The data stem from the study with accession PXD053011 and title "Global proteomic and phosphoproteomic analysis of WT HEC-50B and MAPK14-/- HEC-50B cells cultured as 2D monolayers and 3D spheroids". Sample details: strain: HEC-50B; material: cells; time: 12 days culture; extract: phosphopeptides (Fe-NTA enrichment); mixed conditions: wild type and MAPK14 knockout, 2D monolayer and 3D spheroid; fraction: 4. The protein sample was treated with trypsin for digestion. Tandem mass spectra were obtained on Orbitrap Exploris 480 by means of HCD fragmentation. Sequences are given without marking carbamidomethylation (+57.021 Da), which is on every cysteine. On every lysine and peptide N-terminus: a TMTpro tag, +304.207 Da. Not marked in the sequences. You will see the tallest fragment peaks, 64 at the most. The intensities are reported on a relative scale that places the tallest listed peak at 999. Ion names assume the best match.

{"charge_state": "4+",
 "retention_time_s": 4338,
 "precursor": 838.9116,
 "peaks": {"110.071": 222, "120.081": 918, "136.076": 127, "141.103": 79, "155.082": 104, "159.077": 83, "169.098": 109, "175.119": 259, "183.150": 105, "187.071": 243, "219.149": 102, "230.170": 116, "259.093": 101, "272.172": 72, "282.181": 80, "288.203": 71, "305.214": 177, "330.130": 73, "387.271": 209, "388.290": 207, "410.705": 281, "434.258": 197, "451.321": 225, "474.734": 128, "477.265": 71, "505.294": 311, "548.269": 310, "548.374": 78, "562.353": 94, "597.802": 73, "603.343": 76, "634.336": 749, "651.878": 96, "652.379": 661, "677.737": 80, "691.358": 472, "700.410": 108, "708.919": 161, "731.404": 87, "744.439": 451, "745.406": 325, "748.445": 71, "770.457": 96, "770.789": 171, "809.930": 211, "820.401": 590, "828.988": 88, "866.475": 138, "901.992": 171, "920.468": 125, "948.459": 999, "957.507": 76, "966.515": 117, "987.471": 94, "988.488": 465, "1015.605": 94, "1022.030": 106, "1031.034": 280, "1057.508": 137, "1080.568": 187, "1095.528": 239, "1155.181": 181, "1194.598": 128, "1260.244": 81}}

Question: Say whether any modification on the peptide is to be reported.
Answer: Yes, it is modified: phosphorylation on S15.

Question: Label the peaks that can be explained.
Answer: 175.12: y1 +R; 288.20: y2 +L; 387.27: y3 +V; 603.34: y5 +TD; 731.40: y6 +Q; 988.49: y8 +PC; 434.26: b1 +E; 505.29: b2 +A; 634.34: b3 +E; 691.36: b4 +G; 820.40: b5 +E; 948.46: b6 +Q; 1095.53: b7 +F; 1194.60: b8 +V; 1057.51: y9-H3PO4; 745.41: y10-H3PO4 2+; 809.93: y11-H3PO4 2+; 866.48: y12-H3PO4 2+; 901.99: y13-H3PO4 2+; 966.52: y14-H3PO4 2+; 1031.03: y15-H3PO4 2+; 1080.57: y16-H3PO4 2+; 920.47: a6; 159.08: internal EG-CO; 187.07: internal EG; 259.09: internal EE; 330.13: internal EEA; 562.35: internal EK; 120.08: imm F; 305.21: cleaved tag

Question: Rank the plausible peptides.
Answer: EAEGEQFVEEALEKS(ph)PCQTDVLR (firm)